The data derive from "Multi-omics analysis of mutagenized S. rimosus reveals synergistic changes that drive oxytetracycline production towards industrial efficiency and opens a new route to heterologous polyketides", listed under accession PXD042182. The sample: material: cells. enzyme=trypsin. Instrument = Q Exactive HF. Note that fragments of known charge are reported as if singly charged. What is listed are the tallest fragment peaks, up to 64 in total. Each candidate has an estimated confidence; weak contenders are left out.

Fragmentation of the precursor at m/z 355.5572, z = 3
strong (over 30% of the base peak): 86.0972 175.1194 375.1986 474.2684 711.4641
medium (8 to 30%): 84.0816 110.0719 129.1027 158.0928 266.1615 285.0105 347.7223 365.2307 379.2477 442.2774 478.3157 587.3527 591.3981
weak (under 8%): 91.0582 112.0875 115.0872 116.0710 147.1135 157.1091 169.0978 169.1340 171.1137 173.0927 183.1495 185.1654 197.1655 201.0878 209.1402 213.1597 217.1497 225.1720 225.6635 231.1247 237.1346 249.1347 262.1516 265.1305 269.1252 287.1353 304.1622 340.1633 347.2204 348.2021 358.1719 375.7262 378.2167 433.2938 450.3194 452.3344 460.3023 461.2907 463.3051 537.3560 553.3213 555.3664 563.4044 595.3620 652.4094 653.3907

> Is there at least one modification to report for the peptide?
No, none.

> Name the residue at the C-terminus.
R = arginine.

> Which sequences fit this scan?
KHVLLVAER, 0.99

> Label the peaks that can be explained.
imm. L/I: 86.0972
y3: 375.1986
y4: 474.2684
y1: 175.1194
imm. K-NH3: 84.0816
b4: 478.3157
imm. H: 110.0719
b3: 365.2307
y5: 587.3527
b2: 266.1615
b5: 591.3981
y1-NH3: 158.0928
y2: 304.1622
imm. R-NH3: 112.0875
a5: 563.4044
b3-NH3: 348.2021
b2-NH3: 249.1347
y3-NH3: 358.1719
int(HV): 237.1346
int(VL-CO): 185.1654
y2-NH3: 287.1353
b3-H2O: 347.2204
int(AE): 201.0878
int(AE-CO): 173.0927
b4-NH3: 461.2907
y1-H2O: 157.1091
b4-H2O: 460.3023
int(HV-CO): 209.1402
int(VA): 171.1137
int(HVLL): 463.3051
int(VL): 213.1597
a4: 450.3194

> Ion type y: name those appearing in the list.
y1, y2, y3, y4 and y5.

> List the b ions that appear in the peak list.
b2, b3, b4 and b5.

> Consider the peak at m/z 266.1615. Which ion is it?
Identity of m/z 266.1615: b2 - the first 2 residues (KH), charge 1+.